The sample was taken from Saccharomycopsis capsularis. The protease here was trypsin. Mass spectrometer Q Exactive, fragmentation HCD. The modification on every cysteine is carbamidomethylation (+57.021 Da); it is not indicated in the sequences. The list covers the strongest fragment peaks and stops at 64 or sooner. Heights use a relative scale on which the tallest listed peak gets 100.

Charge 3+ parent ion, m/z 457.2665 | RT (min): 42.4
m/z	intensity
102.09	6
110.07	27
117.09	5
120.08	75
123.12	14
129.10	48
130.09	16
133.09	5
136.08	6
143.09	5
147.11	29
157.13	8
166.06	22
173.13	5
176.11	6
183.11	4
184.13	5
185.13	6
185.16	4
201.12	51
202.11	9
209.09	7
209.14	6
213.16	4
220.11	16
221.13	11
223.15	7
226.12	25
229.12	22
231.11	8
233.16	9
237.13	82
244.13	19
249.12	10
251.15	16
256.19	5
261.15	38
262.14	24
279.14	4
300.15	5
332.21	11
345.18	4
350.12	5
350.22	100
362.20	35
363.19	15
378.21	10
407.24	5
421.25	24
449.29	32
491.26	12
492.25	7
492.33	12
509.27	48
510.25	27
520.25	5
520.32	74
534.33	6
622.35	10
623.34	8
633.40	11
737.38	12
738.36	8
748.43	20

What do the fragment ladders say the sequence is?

The precursor has m/z 457.2665 and charge 3+, which gives a neutral mass of 1368.778 Da.

y-ion series, C-terminus onward, starting at 19.018 (water plus a proton):
y1 147.11: +128.09 = K
y2 261.15: +114.04 = N
y3 362.20: +101.05 = T
y4 509.27: +147.07 = F
y5 622.35: +113.08 = L/I
y6 737.38: +115.03 = D
The whole peptide (MH+) lies 632.40 above the last y ion, matching a gap, left open

The b ladder begins at 1.007 (a proton) and is read from the N-terminus:
b2 237.13: +236.12 = a gap that fits H + V (order open)
b3 350.22: +113.09 = L/I
b4 449.29: +99.07 = V
b5 520.32: +71.03 = A
b6 633.40: +113.08 = L/I
b7 748.43: +115.03 = D

Result: (236.12 Da)LVALDLFTNK, incomplete where a mass is shown. L is written for L/I.

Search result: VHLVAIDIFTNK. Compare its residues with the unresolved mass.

236.12 = VH (calculated 236.127)
Calculated mass 1368.777 Da; observed 1368.778 Da.

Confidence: 0.99
Peak assignments: 110.07 [imm H], 120.08 [imm F], 129.10 [y(1)-H2O], 130.09 [y(1)-NH3], 147.11 [y(1)], 157.13 [internal-AI-CO], 185.13 [internal-AI], 185.16 [internal-LV-CO], 201.12 [internal-ID-CO], 209.14 [a(2)], 213.16 [internal-LV], 221.13 [internal-FT-CO], 223.15 [internal-HL-CO], 229.12 [internal-ID], 231.11 [internal-FT-H2O], 237.13 [b(2)], 244.13 [y(2)-NH3], 249.12 [internal-FT], 251.15 [internal-HL], 261.15 [y(2)], 300.15 [internal-AID], 332.21 [b(3)-H2O], 345.18 [y(3)-NH3], 350.22 [b(3)], 362.20 [y(3)], 449.29 [b(4)], 491.26 [y(4)-H2O], 492.33 [a(5)], 509.27 [y(4)], 520.32 [b(5)], 622.35 [y(5)], 633.40 [b(6)], 737.38 [y(6)], 748.43 [b(7)]